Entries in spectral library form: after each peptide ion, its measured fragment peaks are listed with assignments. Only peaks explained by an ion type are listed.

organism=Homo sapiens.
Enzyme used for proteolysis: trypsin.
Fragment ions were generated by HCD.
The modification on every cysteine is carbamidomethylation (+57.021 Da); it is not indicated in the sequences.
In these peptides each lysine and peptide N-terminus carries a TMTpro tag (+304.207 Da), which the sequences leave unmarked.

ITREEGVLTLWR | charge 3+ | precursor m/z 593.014
ion 112.087: 12 [Imm-R-NH3]
ion 158.092: 17 [y1-NH3]
ion 159.091: 78 [Imm-W]
ion 175.119: 100 [y1]
ion 305.215: 8 [whole tag]
ion 344.171: 32 [y2-NH3]
ion 361.198: 14 [y2]
ion 418.299: 19 [b1]
ion 457.255: 8 [y3-NH3]
ion 467.271: 7 [b5^2]
ion 474.281: 10 [y3]
ion 545.315: 16 [b7^2]
ion 575.328: 23 [y4]
ion 601.857: 20 [b8^2]
ion 643.375: 24 [b9-H2O^2]
ion 652.380: 38 [b9^2]
ion 658.422: 11 [b3-NH3]
ion 688.412: 37 [y5]
ion 699.917: 9 [b10-H2O^2]
ion 708.922: 14 [b10^2]
ion 844.502: 44 [y7]
ion 973.539: 38 [y8]
ion 1102.587: 27 [y9]
ion 1241.659: 7 [y10-NH3]
ion 1342.708: 27 [y11-NH3]
ID confidence: confident, 99%

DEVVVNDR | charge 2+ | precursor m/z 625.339
ion 112.087: 5 [Imm-R-NH3]
ion 158.092: 9 [y1-NH3]
ion 175.119: 32 [y1]
ion 290.146: 7 [y2]
ion 305.216: 10 [whole tag]
ion 404.188: 10 [y3]
ion 503.257: 6 [y4]
ion 584.314: 12 [y5-H2O]
ion 602.325: 24 [y5]
ion 616.332: 22 [prec-H2O^2]
ion 648.353: 100 [b3]
ion 747.420: 60 [b4]
ion 846.489: 25 [b5]
ion 960.537: 12 [b6]
ID confidence: fairly confident, 95%

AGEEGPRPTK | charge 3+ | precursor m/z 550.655
ion 305.215: 38 [whole tag]
ion 376.254: 19 [b1]
ion 451.321: 62 [y1]
ion 480.302: 79 [y6^2]
ion 501.270: 17 [b7^2]
ion 534.321: 14 [a3]
ion 544.823: 28 [y7^2]
ion 552.369: 19 [y2]
ion 562.315: 42 [b3]
ion 649.421: 100 [y3]
ion 663.362: 14 [a4]
ion 691.359: 47 [b4]
ID confidence: confident, 99%

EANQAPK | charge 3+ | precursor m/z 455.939
ion 186.087: 17 [int AN]
ion 274.690: 31 [y2^2]
ion 305.214: 18 [whole tag]
ion 406.264: 3 [a1]
ion 434.259: 71 [b1]
ion 451.321: 40 [y1]
ion 477.298: 4 [a2]
ion 487.286: 25 [b2-H2O]
ion 505.295: 51 [b2]
ion 548.374: 100 [y2]
ion 591.342: 4 [a3]
ion 619.338: 52 [b3]
ion 619.405: 6 [y3]
ion 719.404: 7 [a4]
ion 747.398: 14 [b4]
ID confidence: confident, 99%

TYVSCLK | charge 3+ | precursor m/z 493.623
ion 136.075: 13 [Imm-Y]
ion 169.097: 2 [int VS-H2O]
ion 187.108: 2 [int VS]
ion 220.075: 3 [int SC-CO]
ion 248.070: 8 [int SC]
ion 305.216: 9 [whole tag]
ion 378.268: 2 [a1]
ion 406.264: 37 [b1]
ion 434.294: 1 [y1-NH3]
ion 451.321: 94 [y1]
ion 541.331: 15 [a2]
ion 551.316: 11 [b2-H2O]
ion 564.404: 44 [y2]
ion 569.326: 100 [b2]
ion 640.400: 9 [a3]
ion 668.394: 33 [b3]
ion 724.435: 9 [y3]
ion 727.434: 2 [a4]
ion 737.415: 20 [b4-H2O]
ion 755.426: 13 [b4]
ion 793.454: 1 [y4-H2O]
ion 811.466: 8 [y4]
ion 887.464: 4 [a5]
ion 897.447: 2 [b5-H2O]
ion 915.456: 3 [b5]
ID confidence: confident, 99%

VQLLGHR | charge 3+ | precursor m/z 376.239
ion 110.071: 19 [Imm-H]
ion 112.087: 3 [Imm-R-NH3]
ion 156.592: 8 [y2^2]
ion 157.108: 2 [y1-H2O]
ion 158.092: 9 [y1-NH3]
ion 167.092: 7 [int GH-CO]
ion 175.119: 54 [y1]
ion 185.103: 6 [y3^2]
ion 195.087: 22 [int GH]
ion 241.645: 7 [y4^2]
ion 295.151: 8 [y2-NH3]
ion 305.215: 29 [whole tag]
ion 308.171: 5 [int LGH]
ion 312.177: 8 [y2]
ion 351.187: 2 [y3-H2O]
ion 352.172: 12 [y3-NH3]
ion 353.707: 1 [y6-NH3^2]
ion 369.199: 88 [y3]
ion 404.284: 100 [b1]
ion 464.272: 2 [y4-H2O]
ion 465.255: 7 [y4-NH3]
ion 482.283: 64 [y4]
ion 504.346: 7 [a2]
ion 515.316: 3 [b2-NH3]
ion 532.342: 86 [b2]
ion 578.340: 3 [y5-NH3]
ion 595.366: 25 [y5]
ion 617.430: 7 [a3]
ion 628.399: 7 [b3-NH3]
ion 645.426: 20 [b3]
ion 706.398: 7 [y6-NH3]
ion 723.424: 3 [y6]
ID confidence: confident, 99%